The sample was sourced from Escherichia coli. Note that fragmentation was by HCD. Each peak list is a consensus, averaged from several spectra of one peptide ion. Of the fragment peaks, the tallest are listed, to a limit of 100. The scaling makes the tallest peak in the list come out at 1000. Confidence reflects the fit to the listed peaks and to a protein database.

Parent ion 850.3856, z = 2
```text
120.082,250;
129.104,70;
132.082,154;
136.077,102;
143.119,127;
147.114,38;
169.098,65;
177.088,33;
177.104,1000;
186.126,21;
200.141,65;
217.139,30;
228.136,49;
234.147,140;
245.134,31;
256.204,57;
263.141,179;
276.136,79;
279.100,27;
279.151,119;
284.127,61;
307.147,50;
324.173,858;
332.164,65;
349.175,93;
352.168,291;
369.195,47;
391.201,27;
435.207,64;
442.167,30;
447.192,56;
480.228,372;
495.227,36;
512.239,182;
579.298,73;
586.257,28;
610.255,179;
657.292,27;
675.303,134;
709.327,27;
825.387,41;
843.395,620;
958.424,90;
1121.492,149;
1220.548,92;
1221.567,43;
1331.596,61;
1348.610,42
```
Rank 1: [Carbamidomethyl]-FFQVYDPAYYDSK
How sure: 99%
Mods: carbamidomethylation on the N-terminus; Elemental formula: C82H106N16O24; Matched intensity: 88%; Bonds covered: 10 of 12; Taxon: Escherichia coli
Fragment assignments:
120.082 immonium F
129.104 y(1)-H2O
136.077 immonium Y
147.114 y(1)
169.098 internal-PA
177.104 a(1)
200.141 internal-QV-CO
228.136 internal-QV
234.147 y(2)
263.141 internal-VY
276.136 internal-FQ
279.100 internal-YD
284.127 internal-DPA
324.173 a(2)
332.164 internal-PAY
349.175 y(3)
352.168 b(2)
391.201 internal-QVY
442.167 internal-YYD
447.192 internal-YDPA
480.228 b(3)
495.227 internal-PAYY
512.239 y(4)
579.298 b(4)
610.255 internal-PAYYD
657.292 y(5)-H2O
675.303 y(5)
825.387 y(7)-H2O
843.395 y(7)
958.424 y(8)
1121.492 y(9)
1220.548 y(10)
1221.567 y(10) iso1
1331.596 y(11)-NH3
1348.610 y(11)